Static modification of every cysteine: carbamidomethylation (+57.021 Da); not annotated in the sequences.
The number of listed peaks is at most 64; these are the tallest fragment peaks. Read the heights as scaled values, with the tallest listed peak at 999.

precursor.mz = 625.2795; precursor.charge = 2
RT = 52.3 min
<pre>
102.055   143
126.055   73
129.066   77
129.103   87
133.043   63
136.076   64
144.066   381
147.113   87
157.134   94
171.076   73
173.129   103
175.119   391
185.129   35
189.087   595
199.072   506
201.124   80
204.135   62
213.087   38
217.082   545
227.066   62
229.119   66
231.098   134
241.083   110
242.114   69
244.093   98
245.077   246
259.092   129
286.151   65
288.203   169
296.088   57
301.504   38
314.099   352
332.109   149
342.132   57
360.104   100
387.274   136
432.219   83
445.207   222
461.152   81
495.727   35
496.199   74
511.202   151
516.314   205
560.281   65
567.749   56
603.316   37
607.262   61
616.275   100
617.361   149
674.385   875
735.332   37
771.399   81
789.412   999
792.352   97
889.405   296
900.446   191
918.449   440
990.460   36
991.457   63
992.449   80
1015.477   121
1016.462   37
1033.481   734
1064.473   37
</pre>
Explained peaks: y7 = 789.41 | y6 = 674.39 | y9 = 1033.48 | a2 = 189.09 | b2 = 217.08 | b2-18 = 199.07 | y8 = 918.45 | y1 = 175.12 | b3-18 = 314.10 | internal-DE = 245.08 | y4 = 516.31 | y8-18 = 900.45 | y2 = 288.20 | y5 = 617.36 | b3 = 332.11 | imm. E = 102.06 | y3 = 387.27 | internal-TE = 231.10 | y9-18 = 1015.48 | internal-DED = 360.10 | parent-18^2 = 616.28 | b4 = 461.15 | y7-18 = 771.40 | internal-EV-28 = 201.12 | internal-EV = 229.12 | internal-DE-18 = 227.07 | internal-TE-18 = 213.09 | y9-17 = 1016.46
Likeliest peptide: DTDEDGTEVIR
How sure: 0.99
Mods: none | Theoretical neutral mass: 1248.5470 Da | Precursor mass error: -2.0 ppm | Cleavages seen: 9 of 10 | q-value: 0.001 | Residues the ladder does not order: D1-T2

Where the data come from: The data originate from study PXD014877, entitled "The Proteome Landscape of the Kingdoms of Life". Conditions of this sample: organism: Gallus gallus; fraction: high-pH fraction 7. Enzyme: trypsin. The mass spectrometer used was Q Exactive, with HCD as the fragmentation method.